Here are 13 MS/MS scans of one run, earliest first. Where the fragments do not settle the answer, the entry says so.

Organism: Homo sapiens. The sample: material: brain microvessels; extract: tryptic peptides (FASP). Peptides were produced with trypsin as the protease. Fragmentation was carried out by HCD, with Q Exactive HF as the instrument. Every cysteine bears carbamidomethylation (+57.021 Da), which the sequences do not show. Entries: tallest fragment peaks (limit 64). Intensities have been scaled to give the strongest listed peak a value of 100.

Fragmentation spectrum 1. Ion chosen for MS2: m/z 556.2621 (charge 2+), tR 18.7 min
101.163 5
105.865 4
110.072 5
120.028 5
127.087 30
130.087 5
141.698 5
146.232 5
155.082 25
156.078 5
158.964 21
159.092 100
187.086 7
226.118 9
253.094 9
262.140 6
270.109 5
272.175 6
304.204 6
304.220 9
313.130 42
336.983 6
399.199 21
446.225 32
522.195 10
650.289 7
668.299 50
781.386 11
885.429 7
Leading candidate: GSWIGPDHDK
Match probability: 90%
PTMs: none; Precursor mass error: +0.2 ppm; Share of listed intensity explained: 69%; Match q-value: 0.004; Protein: Glucosidase 2 subunit beta (PRKCSH, P14314); Specificity: one end was not made by the enzyme
Identified fragments:
m/z 110.072: immonium H
m/z 127.087: internal GP-CO
m/z 130.087: y1-NH3
m/z 155.082: internal GP
m/z 159.092: immonium W
m/z 253.094: internal DH
m/z 262.140: y2
m/z 270.109: internal GPD
m/z 313.130: b3-H2O
m/z 399.199: y3
m/z 650.289: y6-H2O
m/z 668.299: y6
m/z 781.386: y7

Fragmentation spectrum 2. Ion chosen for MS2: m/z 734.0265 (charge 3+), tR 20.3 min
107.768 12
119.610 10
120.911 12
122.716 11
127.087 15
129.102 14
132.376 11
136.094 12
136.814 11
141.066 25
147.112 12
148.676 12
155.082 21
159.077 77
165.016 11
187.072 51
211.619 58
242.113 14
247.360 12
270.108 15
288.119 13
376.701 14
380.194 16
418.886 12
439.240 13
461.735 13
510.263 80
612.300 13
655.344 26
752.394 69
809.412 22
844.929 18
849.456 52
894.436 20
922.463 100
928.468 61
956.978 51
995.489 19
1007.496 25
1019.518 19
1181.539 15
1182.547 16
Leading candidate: GETGPAGRP[Oxidation]GEVGPP[Oxidation]GPPGPAGEK
Match probability: 35%
Identified fragments:
m/z 127.087: internal GP-CO
m/z 129.102: y1-H2O
m/z 147.112: y1
m/z 155.082: internal GP
m/z 159.077: a2
m/z 187.072: b2
m/z 270.108: b3-H2O
m/z 288.119: b3
m/z 376.701: y8^2
m/z 380.194: internal PGPAG
m/z 461.735: y10^2
m/z 510.263: y11^2
m/z 655.344: y7
m/z 752.394: y8
m/z 809.412: y9
m/z 922.463: y10
m/z 928.468: y20^2
m/z 956.978: y21^2
m/z 1007.496: y22^2
m/z 1019.518: y11
m/z 1181.539: b13
m/z 1182.547: b13 isotope

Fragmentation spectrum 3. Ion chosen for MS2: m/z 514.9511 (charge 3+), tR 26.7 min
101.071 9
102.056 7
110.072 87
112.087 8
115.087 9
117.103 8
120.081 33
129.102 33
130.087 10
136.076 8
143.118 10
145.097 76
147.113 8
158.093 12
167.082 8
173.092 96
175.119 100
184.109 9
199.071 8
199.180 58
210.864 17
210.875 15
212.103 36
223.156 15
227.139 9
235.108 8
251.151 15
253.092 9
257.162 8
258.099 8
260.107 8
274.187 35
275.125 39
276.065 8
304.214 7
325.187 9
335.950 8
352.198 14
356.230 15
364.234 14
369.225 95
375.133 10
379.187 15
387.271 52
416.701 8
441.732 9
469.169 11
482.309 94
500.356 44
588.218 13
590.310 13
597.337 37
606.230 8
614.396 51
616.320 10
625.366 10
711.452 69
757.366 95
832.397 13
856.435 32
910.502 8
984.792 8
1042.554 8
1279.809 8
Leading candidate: IIHHDSEPNLLVR
Match probability: 99%
PTMs: none; Precursor mass error: +0.0 ppm; Share of listed intensity explained: 41%; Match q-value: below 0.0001; Protein: AP-2 complex subunit alpha-2 (AP2A2, O94973); Specificity: one end was not made by the enzyme
Identified fragments:
m/z 102.056: immonium E
m/z 110.072: immonium H
m/z 112.087: immonium R-NH3
m/z 158.093: y1-NH3
m/z 175.119: y1
m/z 199.180: a2
m/z 251.151: b4^2
m/z 257.162: y2-NH3
m/z 274.187: y2
m/z 325.187: internal PNL
m/z 356.230: y6^2
m/z 364.234: b3
m/z 387.271: y3
m/z 416.701: b7^2
m/z 469.169: internal HDSE
m/z 500.356: y4
m/z 590.310: y10^2
m/z 614.396: y5
m/z 616.320: b5
m/z 711.452: y6
m/z 832.397: b7
m/z 910.502: y8-NH3
m/z 1042.554: y9

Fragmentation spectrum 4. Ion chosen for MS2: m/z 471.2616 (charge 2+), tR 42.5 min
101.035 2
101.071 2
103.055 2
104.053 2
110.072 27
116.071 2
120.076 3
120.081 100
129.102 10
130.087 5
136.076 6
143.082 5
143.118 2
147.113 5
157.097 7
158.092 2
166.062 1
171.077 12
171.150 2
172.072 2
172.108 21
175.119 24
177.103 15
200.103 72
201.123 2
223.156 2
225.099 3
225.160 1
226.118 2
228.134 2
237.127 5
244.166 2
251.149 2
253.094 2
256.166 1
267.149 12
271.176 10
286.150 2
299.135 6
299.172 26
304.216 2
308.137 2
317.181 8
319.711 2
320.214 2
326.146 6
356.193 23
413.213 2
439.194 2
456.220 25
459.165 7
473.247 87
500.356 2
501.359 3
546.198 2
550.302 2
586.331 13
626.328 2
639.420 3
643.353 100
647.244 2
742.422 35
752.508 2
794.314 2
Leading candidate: AQVNPERK
Match probability: 90%
PTMs: none; Precursor mass error: -0.4 ppm; Share of listed intensity explained: 39%; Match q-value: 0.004; Protein: T-complex protein 1 subunit alpha (TCP1, P17987); Specificity: one end was not made by the enzyme
Identified fragments:
m/z 101.071: immonium Q
m/z 129.102: y1-H2O
m/z 130.087: y1-NH3
m/z 147.113: y1
m/z 172.108: a2
m/z 200.103: b2
m/z 271.176: a3
m/z 299.172: b3
m/z 413.213: b4
m/z 626.328: y5-NH3
m/z 643.353: y5
m/z 742.422: y6

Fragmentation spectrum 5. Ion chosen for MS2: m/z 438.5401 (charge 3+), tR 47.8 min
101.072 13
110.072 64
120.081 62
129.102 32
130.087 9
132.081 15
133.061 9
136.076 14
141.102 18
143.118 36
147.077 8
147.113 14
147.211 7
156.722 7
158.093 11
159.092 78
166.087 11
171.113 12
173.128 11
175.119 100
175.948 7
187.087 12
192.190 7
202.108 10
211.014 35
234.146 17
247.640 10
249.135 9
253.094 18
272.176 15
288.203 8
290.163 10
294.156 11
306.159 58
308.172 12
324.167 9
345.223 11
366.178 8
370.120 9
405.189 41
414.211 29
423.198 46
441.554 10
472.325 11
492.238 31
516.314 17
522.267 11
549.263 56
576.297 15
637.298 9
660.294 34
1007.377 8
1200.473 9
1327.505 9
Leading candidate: GLHDVDQGWMR
Match probability: 99%
PTMs: none; Precursor mass error: +0.2 ppm; Share of listed intensity explained: 57%; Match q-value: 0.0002; Protein: Chitinase domain-containing protein 1 (CHID1, Q9BWS9); Specificity: one end was not made by the enzyme
Identified fragments:
m/z 101.072: immonium Q
m/z 110.072: immonium H
m/z 143.118: a2
m/z 158.093: y1-NH3
m/z 159.092: immonium W
m/z 171.113: b2
m/z 175.119: y1
m/z 253.094: internal HD
m/z 290.163: b3-H2O
m/z 306.159: y2
m/z 308.172: b3
m/z 366.178: internal LHD
m/z 405.189: b4-H2O
m/z 423.198: b4
m/z 492.238: y3
m/z 522.267: b5
m/z 549.263: y4
m/z 637.298: b6
m/z 660.294: y5-NH3

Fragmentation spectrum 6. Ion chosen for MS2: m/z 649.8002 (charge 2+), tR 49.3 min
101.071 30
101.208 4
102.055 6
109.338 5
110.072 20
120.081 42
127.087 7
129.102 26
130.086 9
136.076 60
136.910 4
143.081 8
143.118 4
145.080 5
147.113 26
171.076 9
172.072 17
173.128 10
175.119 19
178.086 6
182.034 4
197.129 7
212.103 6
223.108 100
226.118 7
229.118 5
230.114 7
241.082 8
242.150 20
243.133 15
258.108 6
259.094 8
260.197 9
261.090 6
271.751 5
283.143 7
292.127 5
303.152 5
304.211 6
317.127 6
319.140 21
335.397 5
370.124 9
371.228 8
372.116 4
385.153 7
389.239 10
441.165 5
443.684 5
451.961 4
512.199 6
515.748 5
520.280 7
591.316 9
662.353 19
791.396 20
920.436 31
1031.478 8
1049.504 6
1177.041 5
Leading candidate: SYQEEAAMELK
Match probability: 99%
PTMs: none; Precursor mass error: -0.1 ppm; Share of listed intensity explained: 59%; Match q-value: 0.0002; Protein: Myelin-oligodendrocyte glycoprotein (MOG, Q16653); Specificity: one end was not made by the enzyme
Identified fragments:
m/z 101.071: immonium Q
m/z 102.055: immonium E
m/z 129.102: y1-H2O
m/z 130.086: y1-NH3
m/z 136.076: immonium Y
m/z 143.081: internal AA
m/z 147.113: y1
m/z 223.108: a2
m/z 230.114: internal QE-CO
m/z 241.082: internal EE-H2O
m/z 243.133: internal EL
m/z 258.108: internal QE
m/z 259.094: internal EE
m/z 260.197: y2
m/z 261.090: internal ME
m/z 292.127: internal YQ
m/z 371.228: y3-H2O
m/z 389.239: y3
m/z 515.748: y9-H2O^2
m/z 520.280: y4
m/z 591.316: y5
m/z 662.353: y6
m/z 791.396: y7
m/z 920.436: y8
m/z 1031.478: y9-NH3

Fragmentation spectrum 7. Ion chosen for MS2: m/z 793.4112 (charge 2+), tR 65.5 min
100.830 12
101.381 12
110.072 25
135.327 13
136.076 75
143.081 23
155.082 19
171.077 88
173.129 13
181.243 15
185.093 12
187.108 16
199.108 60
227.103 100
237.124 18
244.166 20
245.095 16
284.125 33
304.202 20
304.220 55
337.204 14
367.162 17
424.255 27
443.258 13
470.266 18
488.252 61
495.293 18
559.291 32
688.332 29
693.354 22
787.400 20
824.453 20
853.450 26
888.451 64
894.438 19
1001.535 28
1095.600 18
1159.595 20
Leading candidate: LSPEGTLTVEAPM[Oxidation]PK
Match probability: 65%
Next best: LSPEGTLTVEAP[Oxidation]MPK, 30%
Protein: Heat shock protein beta-1 (HSPB1, P04792)
Identified fragments (first sequence):
m/z 173.129: a2
m/z 244.166: y2
m/z 284.125: internal PEG
m/z 424.255: y4-CH4SO
m/z 488.252: y4
m/z 495.293: y5-CH4SO
m/z 559.291: y5
m/z 688.332: y6
m/z 693.354: y13^2
m/z 787.400: y7
m/z 824.453: y8-CH4SO
m/z 888.451: y8
m/z 1001.535: y9
m/z 1095.600: y11-CH4SO
m/z 1159.595: y11

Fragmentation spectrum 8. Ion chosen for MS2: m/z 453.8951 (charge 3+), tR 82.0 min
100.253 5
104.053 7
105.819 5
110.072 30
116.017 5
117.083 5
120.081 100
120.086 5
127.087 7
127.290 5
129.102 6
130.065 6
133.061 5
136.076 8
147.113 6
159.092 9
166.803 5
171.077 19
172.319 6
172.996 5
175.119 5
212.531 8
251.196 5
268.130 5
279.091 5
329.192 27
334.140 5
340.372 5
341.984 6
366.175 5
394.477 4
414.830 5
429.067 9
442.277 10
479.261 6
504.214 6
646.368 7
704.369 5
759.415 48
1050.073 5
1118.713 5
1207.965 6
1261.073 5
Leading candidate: EGFP[Oxidation]GPP[Oxidation]GFIGPR
Match probability: 70%
Identified fragments:
m/z 120.081: immonium F
m/z 171.077: internal P[Oxidation]G
m/z 175.119: y1
m/z 268.130: internal P[Oxidation]GP
m/z 329.192: y3
m/z 334.140: b3
m/z 442.277: y4
m/z 646.368: y6
m/z 759.415: y7

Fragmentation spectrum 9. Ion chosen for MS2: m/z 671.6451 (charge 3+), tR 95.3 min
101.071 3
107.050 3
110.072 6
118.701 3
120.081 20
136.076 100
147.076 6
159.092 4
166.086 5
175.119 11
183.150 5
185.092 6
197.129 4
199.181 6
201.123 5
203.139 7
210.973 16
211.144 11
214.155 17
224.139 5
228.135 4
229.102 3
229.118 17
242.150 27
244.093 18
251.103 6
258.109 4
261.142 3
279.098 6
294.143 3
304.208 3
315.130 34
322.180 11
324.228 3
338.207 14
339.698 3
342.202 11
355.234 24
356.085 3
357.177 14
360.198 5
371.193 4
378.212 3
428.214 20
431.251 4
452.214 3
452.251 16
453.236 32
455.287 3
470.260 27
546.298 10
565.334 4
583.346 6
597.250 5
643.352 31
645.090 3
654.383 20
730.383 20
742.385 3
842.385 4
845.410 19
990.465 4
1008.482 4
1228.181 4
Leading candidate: QELNELDYYDSPSVNAR
Match probability: 99%
PTMs: none; Precursor mass error: +0.6 ppm; Share of listed intensity explained: 39%; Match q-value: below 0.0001; Protein: Alpha-actinin-1 (ACTN1, P12814); Specificity: one end was not made by the enzyme
Identified fragments:
m/z 101.071: a1
m/z 136.076: immonium Y
m/z 175.119: y1
m/z 258.109: b2
m/z 322.180: y6^2
m/z 357.177: y7-NH3^2
m/z 360.198: y3
m/z 371.193: b3
m/z 470.260: internal LNEL
m/z 546.298: y5
m/z 597.250: b5-NH3
m/z 643.352: y6
m/z 730.383: y7
m/z 842.385: b7
m/z 845.410: y8
m/z 990.465: y9-H2O
m/z 1008.482: y9

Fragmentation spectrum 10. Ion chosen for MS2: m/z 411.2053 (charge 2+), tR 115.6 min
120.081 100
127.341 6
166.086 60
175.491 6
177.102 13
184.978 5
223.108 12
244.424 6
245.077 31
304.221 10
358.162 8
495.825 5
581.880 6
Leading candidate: EDIIQGF
Match probability: 95%
PTMs: none; Precursor mass error: -0.8 ppm; Share of listed intensity explained: 79%; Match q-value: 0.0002; Protein: X-ray repair cross-complementing protein 5 (XRCC5, P13010); Specificity: one end was not made by the enzyme
Identified fragments:
m/z 120.081: immonium F
m/z 166.086: y1
m/z 223.108: y2
m/z 245.077: b2
m/z 358.162: b3

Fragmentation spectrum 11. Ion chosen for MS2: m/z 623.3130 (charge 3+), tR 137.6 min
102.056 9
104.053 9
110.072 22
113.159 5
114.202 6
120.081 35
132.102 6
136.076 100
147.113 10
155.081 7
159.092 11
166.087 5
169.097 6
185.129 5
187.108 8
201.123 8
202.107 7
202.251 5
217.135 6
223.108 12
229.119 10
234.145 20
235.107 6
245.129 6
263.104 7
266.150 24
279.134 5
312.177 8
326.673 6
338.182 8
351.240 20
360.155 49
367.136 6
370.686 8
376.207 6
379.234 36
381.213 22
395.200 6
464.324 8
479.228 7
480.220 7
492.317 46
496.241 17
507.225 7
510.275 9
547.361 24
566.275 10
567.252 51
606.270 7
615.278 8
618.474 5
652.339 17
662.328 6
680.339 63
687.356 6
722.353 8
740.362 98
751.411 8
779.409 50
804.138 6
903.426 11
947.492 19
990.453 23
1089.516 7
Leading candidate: SLHGGDLVVSYPFDFSK
Match probability: 99%
PTMs: none; Precursor mass error: +1.0 ppm; Share of listed intensity explained: 68%; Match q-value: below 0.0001; Protein: Carboxypeptidase Z (CPZ, Q66K79); Specificity: one end was not made by the enzyme
Identified fragments:
m/z 110.072: immonium H
m/z 120.081: immonium F
m/z 136.076: immonium Y
m/z 147.113: y1
m/z 169.097: internal VS-H2O
m/z 187.108: internal VS
m/z 201.123: b2
m/z 217.135: internal PF-CO
m/z 229.119: internal DL
m/z 234.145: y2
m/z 235.107: internal FS
m/z 245.129: internal PF
m/z 263.104: internal FD
m/z 338.182: b3
m/z 360.155: internal PFD
m/z 367.136: internal HGGD
m/z 370.686: y6^2
m/z 381.213: y3
m/z 395.200: b4
m/z 496.241: y4
m/z 507.225: internal PFDF
m/z 567.252: b6
m/z 652.339: a7
m/z 662.328: b7-H2O
m/z 680.339: b7
m/z 722.353: y6-H2O
m/z 740.362: y6
m/z 751.411: a8
m/z 779.409: b8
m/z 903.426: y7
m/z 947.492: b10-H2O
m/z 990.453: y8
m/z 1089.516: y9

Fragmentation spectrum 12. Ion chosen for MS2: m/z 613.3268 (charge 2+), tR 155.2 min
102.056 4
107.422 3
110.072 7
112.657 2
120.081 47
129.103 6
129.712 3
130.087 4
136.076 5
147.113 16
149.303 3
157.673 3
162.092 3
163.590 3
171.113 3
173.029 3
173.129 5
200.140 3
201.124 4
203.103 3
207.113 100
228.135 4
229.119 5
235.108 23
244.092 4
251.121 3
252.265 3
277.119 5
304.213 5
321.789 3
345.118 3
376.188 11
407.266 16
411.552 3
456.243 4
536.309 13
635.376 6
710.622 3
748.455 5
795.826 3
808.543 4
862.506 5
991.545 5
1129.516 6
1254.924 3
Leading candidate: SFENIVEFLK
Match probability: 99%
PTMs: none; Precursor mass error: +0.0 ppm; Share of listed intensity explained: 78%; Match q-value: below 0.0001; Protein: TBC1 domain family member 4 (TBC1D4, O60343); Specificity: one end was not made by the enzyme
Identified fragments:
m/z 102.056: immonium E
m/z 120.081: immonium F
m/z 129.103: y1-H2O
m/z 130.087: y1-NH3
m/z 147.113: y1
m/z 200.140: internal NI-CO
m/z 201.124: internal VE-CO
m/z 207.113: a2
m/z 228.135: internal NI
m/z 229.119: internal VE
m/z 235.108: b2
m/z 244.092: internal EN
m/z 277.119: internal FE
m/z 376.188: internal VEF
m/z 407.266: y3
m/z 456.243: internal ENIV
m/z 536.309: y4
m/z 635.376: y5
m/z 748.455: y6
m/z 862.506: y7
m/z 991.545: y8

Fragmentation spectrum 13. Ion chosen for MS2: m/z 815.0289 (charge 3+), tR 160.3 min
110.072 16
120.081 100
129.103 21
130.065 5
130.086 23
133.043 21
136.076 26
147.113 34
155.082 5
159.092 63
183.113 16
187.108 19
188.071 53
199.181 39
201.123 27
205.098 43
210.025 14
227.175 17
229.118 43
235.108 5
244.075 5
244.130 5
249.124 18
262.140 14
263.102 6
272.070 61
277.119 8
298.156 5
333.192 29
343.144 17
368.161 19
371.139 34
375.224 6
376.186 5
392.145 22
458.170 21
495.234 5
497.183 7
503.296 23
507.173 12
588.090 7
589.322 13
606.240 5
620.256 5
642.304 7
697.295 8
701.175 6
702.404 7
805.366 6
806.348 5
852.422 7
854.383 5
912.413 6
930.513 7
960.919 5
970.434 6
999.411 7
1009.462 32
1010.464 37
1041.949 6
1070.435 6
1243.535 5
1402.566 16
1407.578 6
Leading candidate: IDFEDVIAEPEGTHSFDGIWK and a calcium ion in place of two protons (+37.947 Da), position not fixed by the fragments
Match probability: 40%
Identified fragments:
m/z 110.072: immonium H
m/z 120.081: immonium F
m/z 129.103: y1-H2O
m/z 130.086: y1-NH3
m/z 147.113: y1
m/z 159.092: immonium W
m/z 201.123: a2
m/z 229.118: b2
m/z 333.192: y2
m/z 376.186: b3
m/z 392.145: internal DFE
m/z 503.296: y4
m/z 507.173: internal DFED
m/z 620.256: b5
m/z 697.295: y12-H2O^2
m/z 806.348: y14^2
m/z 852.422: y7
m/z 854.383: y15-NH3^2
m/z 912.413: y16^2
m/z 960.919: y17-H2O^2
m/z 999.411: b18^2